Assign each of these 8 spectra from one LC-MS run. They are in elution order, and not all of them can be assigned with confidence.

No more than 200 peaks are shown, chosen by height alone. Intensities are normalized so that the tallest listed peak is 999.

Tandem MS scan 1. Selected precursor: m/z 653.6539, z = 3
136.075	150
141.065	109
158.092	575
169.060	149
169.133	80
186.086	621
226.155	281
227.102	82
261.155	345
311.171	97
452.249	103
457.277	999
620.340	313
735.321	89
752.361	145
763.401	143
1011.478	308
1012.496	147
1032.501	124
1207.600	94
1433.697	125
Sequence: NADPKPEPVDEFYPVNK [90%]
PTMs: none
Explained intensity: 86%
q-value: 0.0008
Annotation: {"136.075": "Y immonium", "158.092": "a2", "169.060": "b2-NH3", "186.086": "b2", "226.155": "PK internal", "227.102": "PE internal", "261.155": "y2", "311.171": "PVN internal", "452.249": "PKPE internal", "457.277": "y4", "620.340": "y5", "752.361": "b7", "1011.478": "y8", "1207.600": "y10", "1433.697": "y12"}

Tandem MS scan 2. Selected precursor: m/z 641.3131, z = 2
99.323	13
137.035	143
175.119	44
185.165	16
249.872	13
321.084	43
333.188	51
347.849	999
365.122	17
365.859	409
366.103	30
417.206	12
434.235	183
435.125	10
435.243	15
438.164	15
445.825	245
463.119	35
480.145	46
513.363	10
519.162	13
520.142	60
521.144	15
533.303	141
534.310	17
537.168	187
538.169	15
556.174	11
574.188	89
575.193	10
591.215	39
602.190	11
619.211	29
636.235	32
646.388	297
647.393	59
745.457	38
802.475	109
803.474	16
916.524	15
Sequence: GGDNNGVLVTGTR with a sodium ion in place of a proton (+21.982 Da); the site is not settled [90%]
Annotation: {"175.119": "y1", "333.188": "y3", "366.103": "b4", "417.206": "y4-NH3", "434.235": "y4", "435.243": "y4 isotope", "463.119": "b5-NH3", "480.145": "b5", "520.142": "b6-NH3", "521.144": "b6-NH3 isotope", "533.303": "y5", "534.310": "y5 isotope", "537.168": "b6", "538.169": "b6 isotope", "619.211": "b7-NH3", "636.235": "b7", "646.388": "y6", "647.393": "y6 isotope", "745.457": "y7", "802.475": "y8", "803.474": "y8 isotope", "916.524": "y9"}

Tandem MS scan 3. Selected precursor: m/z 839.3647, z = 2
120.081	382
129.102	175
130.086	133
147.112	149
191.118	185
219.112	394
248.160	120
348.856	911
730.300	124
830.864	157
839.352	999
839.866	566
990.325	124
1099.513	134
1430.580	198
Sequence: FAMDNEMEQLQATK with a sodium ion in place of a proton (+21.982 Da) (unlocalised) [40%]; anything else [60%]
Annotation: {"120.081": "F immonium", "129.102": "y1-H2O", "130.086": "y1-NH3", "147.112": "y1", "191.118": "a2", "219.112": "b2", "248.160": "y2", "730.300": "y12++", "830.864": "prec-NH3++", "990.325": "b8", "1099.513": "y9", "1430.580": "b12"}

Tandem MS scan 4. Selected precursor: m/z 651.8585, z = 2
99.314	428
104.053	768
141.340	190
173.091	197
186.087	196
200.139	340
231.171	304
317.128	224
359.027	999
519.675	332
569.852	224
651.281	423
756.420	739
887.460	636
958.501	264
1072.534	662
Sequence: TANKVELMANIV [90%]
PTMs: none
Explained intensity: 58%
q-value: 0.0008
Annotation: {"104.053": "M immonium", "173.091": "b2", "186.087": "AN internal", "231.171": "y2", "317.128": "MAN internal", "756.420": "b7", "887.460": "b8", "958.501": "b9", "1072.534": "b10"}

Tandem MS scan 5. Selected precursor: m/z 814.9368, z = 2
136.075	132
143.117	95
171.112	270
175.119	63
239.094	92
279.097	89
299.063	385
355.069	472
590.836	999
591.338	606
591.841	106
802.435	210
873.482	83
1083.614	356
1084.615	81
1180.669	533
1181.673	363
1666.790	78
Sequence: VAYDPPLASVAAIADR [90%]
PTMs: none
Explained intensity: 80%
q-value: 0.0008
Annotation: {"136.075": "Y immonium", "143.117": "a2", "171.112": "b2", "175.119": "y1", "279.097": "YD internal", "590.836": "y12++", "591.338": "y12++ isotope", "591.841": "y12++ 2nd isotope", "802.435": "y8", "873.482": "y9", "1083.614": "y11", "1084.615": "y11 isotope", "1180.669": "y12", "1181.673": "y12 isotope"}

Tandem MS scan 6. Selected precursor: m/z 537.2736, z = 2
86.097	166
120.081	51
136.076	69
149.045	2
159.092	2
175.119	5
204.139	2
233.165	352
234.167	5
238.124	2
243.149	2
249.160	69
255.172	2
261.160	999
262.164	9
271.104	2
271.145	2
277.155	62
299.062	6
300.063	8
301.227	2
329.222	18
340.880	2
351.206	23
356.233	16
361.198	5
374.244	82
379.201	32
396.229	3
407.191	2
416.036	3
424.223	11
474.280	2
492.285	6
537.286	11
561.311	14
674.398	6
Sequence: unknown

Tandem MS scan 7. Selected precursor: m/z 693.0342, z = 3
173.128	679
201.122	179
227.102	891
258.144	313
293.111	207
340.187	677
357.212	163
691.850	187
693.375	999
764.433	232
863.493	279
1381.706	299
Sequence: SIGVPELPEYEVFQQTLK [90%]
PTMs: none
Explained intensity: 77%
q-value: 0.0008
Annotation: {"173.128": "a2", "201.122": "b2", "227.102": "PE internal", "258.144": "b3", "293.111": "EY internal", "340.187": "PEL internal", "357.212": "b4", "764.433": "y6", "863.493": "y7", "1381.706": "y11"}

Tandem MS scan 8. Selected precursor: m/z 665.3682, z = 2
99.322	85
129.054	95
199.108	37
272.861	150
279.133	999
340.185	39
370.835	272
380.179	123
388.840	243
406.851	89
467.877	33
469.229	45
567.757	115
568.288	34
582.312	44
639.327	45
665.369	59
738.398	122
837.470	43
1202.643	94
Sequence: VPLEEIGVITPY [90%]
PTMs: none
Explained intensity: 57%
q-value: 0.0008
Annotation: {"199.108": "TP internal", "279.133": "y2", "340.185": "PLE internal", "380.179": "y3", "469.229": "PLEE internal", "568.288": "b5", "582.312": "PLEEI internal", "639.327": "PLEEIG internal", "665.369": "prec++", "738.398": "b7", "837.470": "b8"}

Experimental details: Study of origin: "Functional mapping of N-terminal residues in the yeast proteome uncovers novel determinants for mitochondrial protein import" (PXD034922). The specimen is from Saccharomyces cerevisiae. Experimental condition: strain: BY4741; material: cells; genotype: MAK3-protein A tagged; treatment: bait Mak3p (NatC); extract: IgG affinity purification of translating ribosomes (sel-TRAP). Enzymatic digestion was performed using trypsin. Instrument: Q Exactive; fragmentation: HCD.